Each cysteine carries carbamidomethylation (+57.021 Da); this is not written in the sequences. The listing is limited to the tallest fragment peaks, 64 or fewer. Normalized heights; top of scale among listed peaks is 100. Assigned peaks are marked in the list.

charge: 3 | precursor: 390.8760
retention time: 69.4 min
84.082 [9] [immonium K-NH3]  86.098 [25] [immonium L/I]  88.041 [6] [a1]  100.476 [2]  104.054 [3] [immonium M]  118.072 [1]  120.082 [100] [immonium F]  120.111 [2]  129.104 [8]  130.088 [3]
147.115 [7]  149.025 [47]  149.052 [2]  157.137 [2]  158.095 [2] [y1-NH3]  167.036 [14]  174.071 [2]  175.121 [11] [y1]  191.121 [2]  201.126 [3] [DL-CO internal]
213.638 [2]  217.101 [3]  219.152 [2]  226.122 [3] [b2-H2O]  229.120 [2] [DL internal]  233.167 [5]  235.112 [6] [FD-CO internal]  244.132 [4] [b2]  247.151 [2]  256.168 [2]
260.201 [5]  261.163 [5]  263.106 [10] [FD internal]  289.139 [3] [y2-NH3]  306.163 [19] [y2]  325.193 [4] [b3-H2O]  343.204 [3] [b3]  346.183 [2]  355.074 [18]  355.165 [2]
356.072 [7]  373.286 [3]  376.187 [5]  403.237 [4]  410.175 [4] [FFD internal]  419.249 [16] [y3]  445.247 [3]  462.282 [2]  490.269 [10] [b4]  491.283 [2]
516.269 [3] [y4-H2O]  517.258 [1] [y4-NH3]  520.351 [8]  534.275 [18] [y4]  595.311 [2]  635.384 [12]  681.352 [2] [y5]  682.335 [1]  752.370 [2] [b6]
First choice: DKVFFDLMR, probability 99%
Monoisotopic mass: 1169.5903 Da
Precursor mass error: +13.5 ppm
Share of listed intensity explained: 59%
Backbone bonds with an ion: 7 of 8
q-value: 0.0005
Measured neutral mass: 1169.606 Da
Peptide ends: one end was not made by the enzyme
Residues whose order the peaks leave open: D1-K2

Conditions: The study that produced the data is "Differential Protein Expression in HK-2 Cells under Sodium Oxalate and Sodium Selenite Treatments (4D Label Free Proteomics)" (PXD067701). The biological material was derived from Homo sapiens. Sample conditions: strain: HK-2; material: cells. The proteins underwent trypsin digestion. Instrument: Q Exactive, HCD.